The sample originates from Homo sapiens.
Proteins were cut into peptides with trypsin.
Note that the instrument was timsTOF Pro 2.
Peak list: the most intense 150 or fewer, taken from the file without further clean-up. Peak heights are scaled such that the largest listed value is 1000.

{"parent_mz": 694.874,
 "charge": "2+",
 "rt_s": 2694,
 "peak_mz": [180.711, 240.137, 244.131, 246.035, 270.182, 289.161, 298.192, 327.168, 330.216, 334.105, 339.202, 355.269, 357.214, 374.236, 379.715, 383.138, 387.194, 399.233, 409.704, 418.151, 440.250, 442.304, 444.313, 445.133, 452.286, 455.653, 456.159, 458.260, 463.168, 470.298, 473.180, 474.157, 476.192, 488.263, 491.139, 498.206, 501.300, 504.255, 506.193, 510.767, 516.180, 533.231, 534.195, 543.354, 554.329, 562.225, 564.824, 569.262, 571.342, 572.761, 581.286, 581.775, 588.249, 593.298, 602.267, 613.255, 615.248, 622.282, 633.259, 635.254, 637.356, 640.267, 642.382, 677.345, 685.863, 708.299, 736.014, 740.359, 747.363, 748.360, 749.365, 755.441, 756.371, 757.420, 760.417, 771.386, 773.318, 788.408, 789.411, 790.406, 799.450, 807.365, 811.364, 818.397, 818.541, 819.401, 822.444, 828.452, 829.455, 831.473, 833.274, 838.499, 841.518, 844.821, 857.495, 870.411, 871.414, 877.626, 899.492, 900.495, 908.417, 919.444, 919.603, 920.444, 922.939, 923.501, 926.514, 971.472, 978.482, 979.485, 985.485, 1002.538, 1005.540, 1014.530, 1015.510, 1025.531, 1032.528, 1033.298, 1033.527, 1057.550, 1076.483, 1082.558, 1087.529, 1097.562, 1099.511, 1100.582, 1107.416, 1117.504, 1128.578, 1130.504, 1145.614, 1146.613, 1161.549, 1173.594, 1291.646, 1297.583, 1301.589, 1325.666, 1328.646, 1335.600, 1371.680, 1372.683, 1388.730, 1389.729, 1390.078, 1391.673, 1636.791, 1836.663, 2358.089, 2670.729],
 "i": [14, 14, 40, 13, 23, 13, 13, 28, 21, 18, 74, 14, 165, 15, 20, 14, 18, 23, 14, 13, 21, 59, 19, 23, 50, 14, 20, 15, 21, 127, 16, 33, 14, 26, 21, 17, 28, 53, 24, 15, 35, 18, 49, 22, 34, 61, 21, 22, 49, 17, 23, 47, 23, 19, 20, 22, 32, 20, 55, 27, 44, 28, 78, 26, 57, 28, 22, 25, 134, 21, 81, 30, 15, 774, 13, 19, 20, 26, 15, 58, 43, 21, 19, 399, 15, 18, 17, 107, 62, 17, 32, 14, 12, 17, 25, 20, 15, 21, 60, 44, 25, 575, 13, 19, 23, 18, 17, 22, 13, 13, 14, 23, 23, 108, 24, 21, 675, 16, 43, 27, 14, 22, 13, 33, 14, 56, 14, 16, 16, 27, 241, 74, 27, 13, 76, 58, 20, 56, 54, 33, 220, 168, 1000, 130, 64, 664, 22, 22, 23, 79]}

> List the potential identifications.
DKILTATIEN[+0.9840]NR
Match confidence: 0.90
Runners-up: DKILTATIENN[+0.9840]R, probability 0.05
The doubt is over which residue is modified.

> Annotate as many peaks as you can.
b2 = 244.131, y2 = 289.161, b3-18 = 339.202, internal KIL = 355.269, b3 = 357.214, y7^2+ = 409.704, a4 = 442.304, b4-18 = 452.286, b4 = 470.298, y4 = 533.231, b5 = 571.342, y11^2+ = 637.356, b6 = 642.382, parent-18^2+ = 685.863, y6 = 747.363, y6 M+1 = 748.360, y7 = 818.397, y7 M+1 = 819.401, b8-18 = 838.499, y8 = 919.444, y8 M+1 = 920.444, y9-18 = 1014.530, y9-17 = 1015.510, y9 = 1032.528, y9 M+1 = 1033.527, b10-18 = 1082.558, b10 = 1100.582, y10-17 = 1128.578, y10 = 1145.614, y10 M+1 = 1146.613, parent = 1388.730, parent M+1 = 1389.729

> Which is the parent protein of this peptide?
Keratin, type I cytoskeletal 13 (KRT13, P13646), residues 164 to 175.

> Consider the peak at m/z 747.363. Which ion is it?
Assignment for m/z 747.363: y6, i.e. the last 6 residues (TIENNR), charge 1+.

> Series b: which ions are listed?
b2, b3, b4, b5, b6 and b10.